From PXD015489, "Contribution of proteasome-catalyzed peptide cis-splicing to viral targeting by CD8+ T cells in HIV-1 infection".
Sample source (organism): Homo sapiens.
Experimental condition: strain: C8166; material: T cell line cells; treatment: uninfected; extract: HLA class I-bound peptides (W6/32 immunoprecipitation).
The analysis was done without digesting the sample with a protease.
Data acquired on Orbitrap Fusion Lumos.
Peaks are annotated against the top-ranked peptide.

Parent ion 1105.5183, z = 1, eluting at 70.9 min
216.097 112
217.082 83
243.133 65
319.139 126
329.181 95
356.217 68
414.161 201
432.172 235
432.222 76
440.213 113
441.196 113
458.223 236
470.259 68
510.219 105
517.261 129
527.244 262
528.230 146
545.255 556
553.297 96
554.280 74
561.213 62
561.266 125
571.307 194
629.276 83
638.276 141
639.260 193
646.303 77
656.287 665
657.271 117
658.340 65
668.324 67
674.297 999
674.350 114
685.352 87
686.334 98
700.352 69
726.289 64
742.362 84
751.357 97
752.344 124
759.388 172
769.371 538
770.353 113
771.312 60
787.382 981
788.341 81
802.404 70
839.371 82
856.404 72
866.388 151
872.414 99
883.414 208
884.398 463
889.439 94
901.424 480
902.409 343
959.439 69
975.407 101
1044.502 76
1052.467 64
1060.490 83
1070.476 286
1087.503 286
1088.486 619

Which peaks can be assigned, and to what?
319.139: y(2) | 432.222: y(3) | 561.266: y(4) | 674.350: y(5) | 802.404: y(6) | 889.439: y(7) | 217.082: b(2) | 432.172: b(4) | 545.255: b(5) | 674.297: b(6) | 787.382: b(7) | 901.424: b(8) | 872.414: y(7)-NH3 | 414.161: b(4)-H2O | 527.244: b(5)-H2O | 528.230: b(5)-NH3 | 656.287: b(6)-H2O | 657.271: b(6)-NH3 | 769.371: b(7)-H2O | 770.353: b(7)-NH3 | 883.414: b(8)-H2O | 884.398: b(8)-NH3 | 517.261: a(5) | 646.303: a(6) | 759.388: a(7) | 1087.503: precursor-H2O | 1088.486: precursor-NH3 | 216.097: SQ internal | 243.133: LE internal | 329.181: SQL internal | 356.217: LEL internal | 458.223: ESQL internal | 470.259: LELN internal

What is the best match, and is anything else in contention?
SESQLELNW
Probability: 99%

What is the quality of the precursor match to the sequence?
Calculated m/z: 1105.5160; error: +2.1 ppm.

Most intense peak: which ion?
m/z 674.297 corresponds to b(6), i.e. the first 6 residues (SESQLE), charge 1+.